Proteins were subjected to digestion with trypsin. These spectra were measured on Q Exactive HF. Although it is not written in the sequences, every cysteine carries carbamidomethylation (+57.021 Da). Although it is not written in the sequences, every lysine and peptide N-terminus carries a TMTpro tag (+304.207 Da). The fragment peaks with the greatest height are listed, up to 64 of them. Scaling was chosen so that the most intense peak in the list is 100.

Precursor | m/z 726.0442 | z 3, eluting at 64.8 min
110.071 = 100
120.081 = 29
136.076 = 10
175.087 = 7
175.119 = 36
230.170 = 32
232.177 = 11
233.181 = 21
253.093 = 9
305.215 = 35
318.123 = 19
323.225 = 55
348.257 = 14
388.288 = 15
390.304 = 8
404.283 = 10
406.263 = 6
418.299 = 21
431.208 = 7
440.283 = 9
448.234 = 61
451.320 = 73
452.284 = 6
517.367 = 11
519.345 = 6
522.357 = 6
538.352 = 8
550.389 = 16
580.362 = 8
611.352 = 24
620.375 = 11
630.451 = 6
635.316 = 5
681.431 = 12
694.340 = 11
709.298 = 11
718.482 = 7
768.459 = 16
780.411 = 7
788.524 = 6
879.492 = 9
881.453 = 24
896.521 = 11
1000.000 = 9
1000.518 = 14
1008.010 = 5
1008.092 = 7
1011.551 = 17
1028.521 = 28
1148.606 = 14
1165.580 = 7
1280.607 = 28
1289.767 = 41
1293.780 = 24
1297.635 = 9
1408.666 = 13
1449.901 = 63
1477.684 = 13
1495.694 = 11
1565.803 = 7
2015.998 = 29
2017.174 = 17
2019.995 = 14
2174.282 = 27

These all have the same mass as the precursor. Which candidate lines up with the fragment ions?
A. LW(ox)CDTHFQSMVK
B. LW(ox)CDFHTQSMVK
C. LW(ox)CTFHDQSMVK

Answer C: LW(ox)CTFHDQSMVK. b and y ion matches: 11 for A, 11 for B and 16 for C.

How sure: 90%
Fragment annotation: {"110.07": "imm H", "120.08": "imm F", "305.22": "tag ion", "390.30": "a(1)", "418.30": "b(1)", "451.32": "y(1)", "550.39": "y(2)", "620.38": "b(2)", "681.43": "y(3)", "768.46": "y(4)", "780.41": "b(3)", "879.49": "y(5)-NH3", "881.45": "b(4)", "896.52": "y(5)", "1011.55": "y(6)", "1028.52": "b(5)", "1148.61": "y(7)", "1165.58": "b(6)", "1280.61": "b(7)", "1408.67": "b(8)", "1477.68": "b(9)-H2O", "1495.69": "b(9)"}